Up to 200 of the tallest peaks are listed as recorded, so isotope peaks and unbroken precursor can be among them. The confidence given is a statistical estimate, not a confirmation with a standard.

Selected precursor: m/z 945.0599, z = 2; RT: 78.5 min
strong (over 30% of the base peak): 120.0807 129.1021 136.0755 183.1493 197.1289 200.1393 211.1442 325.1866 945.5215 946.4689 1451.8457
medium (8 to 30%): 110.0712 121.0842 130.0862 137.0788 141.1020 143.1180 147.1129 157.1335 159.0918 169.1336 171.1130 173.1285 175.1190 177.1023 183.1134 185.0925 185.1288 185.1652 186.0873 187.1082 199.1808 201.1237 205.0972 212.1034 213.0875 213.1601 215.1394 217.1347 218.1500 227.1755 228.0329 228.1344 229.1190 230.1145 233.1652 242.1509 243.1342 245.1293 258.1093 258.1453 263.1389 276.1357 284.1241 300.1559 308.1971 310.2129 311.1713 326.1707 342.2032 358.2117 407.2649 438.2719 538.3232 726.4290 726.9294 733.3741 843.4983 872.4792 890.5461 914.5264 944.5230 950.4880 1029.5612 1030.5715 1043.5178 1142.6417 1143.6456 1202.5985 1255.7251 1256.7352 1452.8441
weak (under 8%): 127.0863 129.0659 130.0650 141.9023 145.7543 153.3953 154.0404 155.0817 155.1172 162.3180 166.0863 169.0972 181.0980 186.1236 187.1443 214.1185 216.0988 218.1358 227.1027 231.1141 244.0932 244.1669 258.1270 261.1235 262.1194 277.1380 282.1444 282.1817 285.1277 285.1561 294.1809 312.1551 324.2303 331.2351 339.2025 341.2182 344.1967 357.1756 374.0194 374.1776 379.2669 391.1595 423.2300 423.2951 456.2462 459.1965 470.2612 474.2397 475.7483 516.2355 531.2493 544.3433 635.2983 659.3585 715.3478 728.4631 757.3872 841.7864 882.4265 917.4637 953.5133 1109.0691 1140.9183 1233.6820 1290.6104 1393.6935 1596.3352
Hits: {"NLPLPVILDADALNVLAK": "secure, 99%"}
Chemical formula: C87H149N21O25 | Precursor mass error: +1.0 ppm | Share of listed intensity explained: 30% | Bond coverage: 13 of 17 | Measured neutral mass: 1888.105 Da
Matched peaks: y1-H2O 129.1021, y1-NH3 130.0862, y1 147.1129, a2 200.1393, y2-NH3 201.1237, y2 218.1500, b2 228.1344, int ADA 258.1093, int LDA 300.1559, int PLP 308.1971, int LPV 310.2129, int LPL 324.2303, b3 325.1866, y3 331.2351, int ILD 342.2032, int PLPV 407.2649, int LPVI 423.2951, b4 438.2719, int PVILD 538.3232, y5 544.3433, y14++ 726.4290, y14++ 13C 726.9294, y7 728.4631, y8 843.4983, y9 914.5264, y10 1029.5612, y10 13C 1030.5715, y11 1142.6417, y11 13C 1143.6456, y12 1255.7251, y12 13C 1256.7352, y14 1451.8457, y14 13C 1452.8441

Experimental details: The proteins were cleaved with trypsin. Fragmentation was carried out by HCD, with Orbitrap Exploris 480 as the instrument.